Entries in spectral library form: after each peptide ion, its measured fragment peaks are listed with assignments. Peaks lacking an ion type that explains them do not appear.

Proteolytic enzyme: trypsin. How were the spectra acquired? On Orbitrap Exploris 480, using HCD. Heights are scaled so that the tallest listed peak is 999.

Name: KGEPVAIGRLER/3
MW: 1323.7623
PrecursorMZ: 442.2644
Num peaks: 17
169.0988 45 b2-NH3+
175.1196 127 y1+
298.1447 43 b3-NH3+
315.1685 38 b3+
372.2288 59 y6++
407.7490 35 y7++
436.5882 332 precursor-NH3+++
457.2855 39 y8++
497.2988 45 y9-NH3++
497.7997 50 y9-NH3++ 13C
505.8112 654 y9++
570.3322 149 y10++
589.8405 42 y11-H2O++
598.8441 999 y11++
613.3470 79 y5-NH3+
726.4322 37 y6-NH3+
797.4703 60 y7-NH3+
ID confidence: very strong, 99%